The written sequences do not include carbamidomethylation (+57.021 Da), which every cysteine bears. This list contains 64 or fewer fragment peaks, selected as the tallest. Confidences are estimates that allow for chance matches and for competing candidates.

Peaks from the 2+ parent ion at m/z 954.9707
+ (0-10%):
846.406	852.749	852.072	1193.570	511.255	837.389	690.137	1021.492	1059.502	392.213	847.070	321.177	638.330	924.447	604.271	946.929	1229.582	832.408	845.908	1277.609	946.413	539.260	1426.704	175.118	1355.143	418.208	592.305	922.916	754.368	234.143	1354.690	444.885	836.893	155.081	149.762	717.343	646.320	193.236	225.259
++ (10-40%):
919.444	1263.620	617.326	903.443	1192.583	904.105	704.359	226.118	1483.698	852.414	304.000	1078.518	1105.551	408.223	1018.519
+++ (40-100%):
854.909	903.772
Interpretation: LSPQGYASSVSQSPQASSK (very high, 99%)
Modifications: none; Formula: C80H129N23O31; Monoisotopic mass: 1907.9225 Da; Error: +2.3 ppm; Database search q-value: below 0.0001; Protein: Transcription factor GATA-4 (GATA4, F1N551); Residues: 405-423; Organism: Bos taurus; Residues whose order the peaks leave open: L1-S2, P3-Q4, G5-Y6, P14-Q15, S18-K19
Marked peaks: internal PQ at 226.118, y2 at 234.143, y3 at 321.177, y4 at 392.213, b4-H2O at 408.223, internal PQGYAS at 604.271, y6 at 617.326, b6 at 646.320, y7 at 704.359, y8 at 832.408, y17-H2O 2+ at 845.908, y17-NH3 2+ at 846.406, y17 2+ at 854.909, y9 at 919.444, y10 at 1018.519, b11-H2O at 1059.502, y11 at 1105.551, y12 at 1192.583, y13 at 1263.620, y15 at 1483.698

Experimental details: The origin of the sample is Bos taurus. The sample: material: testes parenchyma. Proteins were digested with trypsin. Instrument used: Q Exactive. Fragmentation used: HCD.